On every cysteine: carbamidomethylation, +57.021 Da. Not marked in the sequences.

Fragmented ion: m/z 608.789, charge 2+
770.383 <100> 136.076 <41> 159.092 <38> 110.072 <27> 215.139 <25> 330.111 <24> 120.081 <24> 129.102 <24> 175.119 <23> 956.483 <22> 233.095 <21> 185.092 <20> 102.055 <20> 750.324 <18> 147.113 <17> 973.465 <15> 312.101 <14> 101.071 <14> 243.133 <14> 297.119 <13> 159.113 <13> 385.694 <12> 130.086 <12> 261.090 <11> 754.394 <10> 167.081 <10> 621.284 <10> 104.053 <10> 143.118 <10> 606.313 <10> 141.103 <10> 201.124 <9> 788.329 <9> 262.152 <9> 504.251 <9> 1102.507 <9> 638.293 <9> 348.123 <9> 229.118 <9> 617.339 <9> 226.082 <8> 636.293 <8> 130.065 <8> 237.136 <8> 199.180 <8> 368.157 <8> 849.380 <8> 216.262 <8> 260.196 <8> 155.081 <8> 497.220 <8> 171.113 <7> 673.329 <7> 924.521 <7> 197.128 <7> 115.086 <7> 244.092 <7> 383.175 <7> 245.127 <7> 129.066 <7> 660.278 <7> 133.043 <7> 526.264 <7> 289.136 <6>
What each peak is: a1 (102.06); imm(M) (104.05); imm(F) (120.08); imm(Y) (136.08); y1 (175.12); a2 (233.10); y2-NH3 (245.13); b2 (261.09); y2 (262.15); b3-H2O (330.11); b3 (348.12); y6²⁺ (385.69); y4 (526.26); y5 (673.33); y6 (770.38); y8 (956.48)
Peptide: EMSVPFYTSR, 99%
Backbone bonds with an ion: 7 of 9
Organism: Homo sapiens
Neutral mass: 1215.563 Da
Stretches of unproven order: E1-M2, Y7-T8

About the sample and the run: In terms of species, the sample is from Homo sapiens. Sample details: material: brain tissue; clinical group: idiopathic Parkinson's disease. The proteins had been digested by trypsin. Mass spectrometer: Q Exactive HF. Fragmentation method: HCD.